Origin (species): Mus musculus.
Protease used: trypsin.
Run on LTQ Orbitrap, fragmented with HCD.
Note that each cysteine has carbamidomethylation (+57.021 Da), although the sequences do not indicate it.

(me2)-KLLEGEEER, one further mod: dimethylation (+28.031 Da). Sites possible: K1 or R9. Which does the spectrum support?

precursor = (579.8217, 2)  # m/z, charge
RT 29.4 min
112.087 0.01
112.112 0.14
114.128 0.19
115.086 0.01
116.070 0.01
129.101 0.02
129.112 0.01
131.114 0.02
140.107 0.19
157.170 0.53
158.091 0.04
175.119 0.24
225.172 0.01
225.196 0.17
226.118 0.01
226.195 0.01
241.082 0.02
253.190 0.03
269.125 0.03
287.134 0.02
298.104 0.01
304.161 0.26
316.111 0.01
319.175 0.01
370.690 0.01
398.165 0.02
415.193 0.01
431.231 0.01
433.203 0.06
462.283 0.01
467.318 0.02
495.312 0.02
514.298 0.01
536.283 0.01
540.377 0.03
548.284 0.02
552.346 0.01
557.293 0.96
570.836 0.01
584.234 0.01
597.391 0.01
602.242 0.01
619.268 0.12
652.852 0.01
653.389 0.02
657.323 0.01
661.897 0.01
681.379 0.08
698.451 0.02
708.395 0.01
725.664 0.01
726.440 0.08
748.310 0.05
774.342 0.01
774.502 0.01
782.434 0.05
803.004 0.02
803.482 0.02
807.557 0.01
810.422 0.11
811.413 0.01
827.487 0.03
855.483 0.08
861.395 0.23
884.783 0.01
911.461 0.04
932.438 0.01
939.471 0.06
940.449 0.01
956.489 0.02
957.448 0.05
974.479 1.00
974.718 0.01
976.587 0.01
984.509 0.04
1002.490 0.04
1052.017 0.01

The peptide is (me2)-K(me2)LLEGEEER, with the modification on K1. The assignment to K1 agrees with y1 at 175.119, y2 at 304.161 and y8 at 974.479, while the assignment to R9 does not.

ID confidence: 90%
Matched peaks:
175.119: y1
304.161: y2
433.203: y3
619.268: y5
748.310: y6
861.395: y7
974.479: y8
540.377: b4
597.391: b5
726.440: b6
855.483: b7
158.091: y1-NH3
287.134: y2-NH3
415.193: y3-H2O
602.242: y5-NH3
957.448: y8-NH3
157.170: a1
827.487: a7
298.104: int EGE-H2O
316.111: int EGE
112.087: imm. R-NH3
129.112: imm. R